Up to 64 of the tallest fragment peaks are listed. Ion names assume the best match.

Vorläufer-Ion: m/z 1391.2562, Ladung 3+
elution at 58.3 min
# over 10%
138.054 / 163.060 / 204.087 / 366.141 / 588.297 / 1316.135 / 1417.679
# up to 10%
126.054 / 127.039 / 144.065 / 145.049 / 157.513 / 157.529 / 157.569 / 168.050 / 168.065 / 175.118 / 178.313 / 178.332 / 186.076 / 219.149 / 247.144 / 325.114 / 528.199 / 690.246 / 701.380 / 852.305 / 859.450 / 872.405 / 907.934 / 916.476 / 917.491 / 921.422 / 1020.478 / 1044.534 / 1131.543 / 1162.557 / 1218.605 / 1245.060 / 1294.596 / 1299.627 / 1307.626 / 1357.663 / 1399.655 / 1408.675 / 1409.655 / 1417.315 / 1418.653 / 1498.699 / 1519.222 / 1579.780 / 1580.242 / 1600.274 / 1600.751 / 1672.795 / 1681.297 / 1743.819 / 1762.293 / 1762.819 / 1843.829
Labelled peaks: 175.12 -> y1 +R | 588.30 -> y5 | 701.38 -> y6 +L | 859.45 -> y8 +GT | 916.48 -> y9 +G | 1044.53 -> y11 +GA | 1218.61 -> y13 +SS | 247.14 -> b2 +VF | 1020.48 -> b9 | 1162.56 -> b11 +AA | 1299.63 -> b12 +H | 219.15 -> a2 | 138.05 -> HexNAc fragment | 144.07 -> HexNAc fragment | 168.07 -> HexNAc-2H2O | 186.08 -> HexNAc-H2O | 204.09 -> HexNAc | 366.14 -> HexHexNAc | 528.20 -> Hex2HexNAc | 1316.14 -> Y0^2 | 1417.68 -> Y1^2 | 1519.22 -> Y2^2 | 1762.29 -> Y5^2
Best candidate: VFVEAMDEVAAHN(HexNAc2Hex7)SSGAGGTLPANMR (prob. 90%)
Modifications: an N-glycan of composition HexNAc2Hex7 on N13
Precursor error: -0.8 ppm
Matched intensity: 69%
Backbone bonds with an ion: 11 of 25
Neutral mass: 4170.747 Da
Order not shown by the fragments: V1-F2, V3-V9, G16-A17, G19-T20, P22-M25

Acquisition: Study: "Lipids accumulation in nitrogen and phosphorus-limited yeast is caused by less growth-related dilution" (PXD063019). Species listed for the study: Yarrowia lipolytica and Rhodotorula toruloides. Sample conditions: strain: IFO0880; material: cells; method: label-free data-dependent acquisition, Orbitrap Fusion Lumos. Protein digestion was performed with trypsin. Note that fragmentation was by HCD.